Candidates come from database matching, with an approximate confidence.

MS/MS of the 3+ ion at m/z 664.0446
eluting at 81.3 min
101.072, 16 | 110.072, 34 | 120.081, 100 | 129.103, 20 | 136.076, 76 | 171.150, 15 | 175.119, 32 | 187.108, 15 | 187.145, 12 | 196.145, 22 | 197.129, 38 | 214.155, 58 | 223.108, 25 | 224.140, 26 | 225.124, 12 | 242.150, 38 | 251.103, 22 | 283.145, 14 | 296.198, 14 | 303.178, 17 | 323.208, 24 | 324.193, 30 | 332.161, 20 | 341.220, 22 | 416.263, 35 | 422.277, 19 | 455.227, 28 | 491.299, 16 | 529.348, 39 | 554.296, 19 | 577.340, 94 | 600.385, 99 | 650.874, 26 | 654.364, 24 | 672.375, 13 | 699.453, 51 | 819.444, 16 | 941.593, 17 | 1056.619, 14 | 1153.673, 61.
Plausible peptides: {"QLVVSYFPDK[GG]VALLQR": "99%"}
Theoretical neutral mass: 1989.1047 Da; Matched intensity: 82%; Bond coverage: 12 of 15; From protein: Transmembrane protein 41A (TMEM41A, Q96HV5); Order not shown by the fragments: Q1-L2, V4-Y6
Identified fragments: 175.119 (y1); 303.178 (y2); 416.263 (y3); 529.348 (y4); 600.385 (y5); 699.453 (y6); 941.593 (y7); 1056.619 (y8); 1153.673 (y9); 577.340 (y9 2+); 650.874 (y10 2+); 242.150 (b2); 341.220 (b3); 224.140 (b2-H2O); 225.124 (b2-NH3); 323.208 (b3-H2O); 324.193 (b3-NH3); 422.277 (b4-H2O); 672.375 (b6-H2O); 819.444 (b7-H2O); 101.072 (a1); 214.155 (a2); 187.108 (int(VS)); 223.108 (int(SY-CO)); 251.103 (int(SY)); 455.227 (int(PDK[GG])); 554.296 (int(PDK[GG]V)); 120.081 (imm(F)); 136.076 (imm(Y))

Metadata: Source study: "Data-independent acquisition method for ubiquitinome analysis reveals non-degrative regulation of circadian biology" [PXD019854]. Sample: Homo sapiens. Conditions of this sample: strain: U2OS; material: cells; treatment: MG132 (proteasome inhibitor); dose: 10 µM; time: 4 h; medium: DMEM with 10% fetal bovine serum; extract: diGly (K-ε-GG) antibody enrichment; fraction: pool P1. The proteins were cleaved with trypsin. Instrument used: Q Exactive. Fragmentation used: HCD.